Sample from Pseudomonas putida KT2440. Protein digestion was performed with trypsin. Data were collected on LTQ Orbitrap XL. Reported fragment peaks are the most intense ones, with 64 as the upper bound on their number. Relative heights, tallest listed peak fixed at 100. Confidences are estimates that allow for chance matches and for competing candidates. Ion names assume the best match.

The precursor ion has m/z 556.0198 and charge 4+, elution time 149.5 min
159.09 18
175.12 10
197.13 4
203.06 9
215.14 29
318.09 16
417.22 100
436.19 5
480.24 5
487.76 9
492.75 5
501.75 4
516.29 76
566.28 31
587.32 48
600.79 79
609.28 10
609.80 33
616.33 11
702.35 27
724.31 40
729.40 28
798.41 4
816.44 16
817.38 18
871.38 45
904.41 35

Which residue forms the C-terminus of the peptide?
R, arginine.

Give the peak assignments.
175.12 (y_1 +R), 417.22 (y_3 +NQ), 516.29 (y_4 +V), 587.32 (y_5 +A), 702.35 (y_6 +D), 817.38 (y_7 +D), 904.41 (y_8 +S), 729.40 (b_6), 816.44 (b_7 +S), 501.75 (b_8++ +W), 566.28 (b_9++ +E), 609.80 (b_10++ +S), 798.41 (b_7-H2O), 492.75 (b_8-H2O++), 600.79 (b_10-H2O++), 203.06 (internal SD), 318.09 (internal SDD), 159.09 (imm(W))

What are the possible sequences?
{"HLDHLLSWESVSDDAVNQR": "99%"}

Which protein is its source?
Histidinol dehydrogenase (hisD, P59400), residues 20 to 38.

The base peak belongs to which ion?
The signal at m/z 417.22 corresponds to y_3, namely the last 3 residues (NQR), charge 1+.

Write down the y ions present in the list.
y1, y3, y4, y5, y6, y7 and y8.